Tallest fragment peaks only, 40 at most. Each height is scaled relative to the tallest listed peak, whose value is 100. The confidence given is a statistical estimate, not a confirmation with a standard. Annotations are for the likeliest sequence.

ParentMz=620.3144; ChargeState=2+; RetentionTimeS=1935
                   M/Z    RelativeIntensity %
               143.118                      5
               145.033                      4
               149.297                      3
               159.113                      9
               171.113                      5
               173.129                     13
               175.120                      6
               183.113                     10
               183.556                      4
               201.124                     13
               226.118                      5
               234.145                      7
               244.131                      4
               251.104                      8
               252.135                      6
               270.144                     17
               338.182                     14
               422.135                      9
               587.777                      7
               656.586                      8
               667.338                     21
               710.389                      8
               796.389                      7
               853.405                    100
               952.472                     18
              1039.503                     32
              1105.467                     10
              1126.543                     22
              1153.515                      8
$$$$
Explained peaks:
* 175.12 = y1+ +R
* 338.18 = y2+ +Y
* 667.34 = y5+ +SIE
* 796.39 = y6+ +E
* 853.41 = y7+ +G
* 952.47 = y8+ +V
* 1039.50 = y9+ +S
* 1126.54 = y10+ +S
* 201.12 = b2+ +LS
* 183.11 = b2-H2O+
* 270.14 = b3-H2O+
* 173.13 = a2+
* 226.12 = internal SVG-H2O
* 244.13 = internal SVG
Best match: LSSVGESIEYR
How sure: firm
Chemical formula: C53H86N14O20
Calculated mass: 1238.6143 Da
Precursor error: -0.0 ppm
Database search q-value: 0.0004
Taxon: Arabidopsis thaliana

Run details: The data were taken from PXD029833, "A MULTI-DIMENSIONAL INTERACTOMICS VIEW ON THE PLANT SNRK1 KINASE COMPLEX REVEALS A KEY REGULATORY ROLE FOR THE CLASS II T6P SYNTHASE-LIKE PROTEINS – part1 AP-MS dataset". The analysed material came from Arabidopsis thaliana. The digesting enzyme was trypsin.